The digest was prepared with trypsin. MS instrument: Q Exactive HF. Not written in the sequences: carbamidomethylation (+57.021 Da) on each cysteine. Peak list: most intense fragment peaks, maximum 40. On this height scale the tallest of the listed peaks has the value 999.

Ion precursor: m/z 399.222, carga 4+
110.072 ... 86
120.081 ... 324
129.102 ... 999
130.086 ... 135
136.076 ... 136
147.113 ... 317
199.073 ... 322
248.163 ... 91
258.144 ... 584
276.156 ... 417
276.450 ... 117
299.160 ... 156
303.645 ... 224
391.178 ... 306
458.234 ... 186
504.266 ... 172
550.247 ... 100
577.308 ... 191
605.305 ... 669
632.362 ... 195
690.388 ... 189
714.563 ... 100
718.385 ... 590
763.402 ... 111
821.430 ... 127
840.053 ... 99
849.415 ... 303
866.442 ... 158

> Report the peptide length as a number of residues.
13 residues.

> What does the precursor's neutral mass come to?
1592.859 Da. Working: subtract the proton mass 1.00728 from the m/z, then multiply by 4.

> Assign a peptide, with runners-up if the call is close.
ISVRDFIMKLDEK
Certainty: 99%

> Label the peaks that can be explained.
y1 (147.113); y2 (276.156); y3 (391.178); y4 (504.266); y5 (632.362); y6 (763.402); b6 (718.385); y1-H2O (129.102); y1-NH3 (130.086); y2-H2O (258.144); SVRD internal (458.234); F immonium (120.081)

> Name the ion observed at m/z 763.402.
The identity of the m/z 763.402 peak is y6: the last 6 residues (MKLDEK), charge 1+.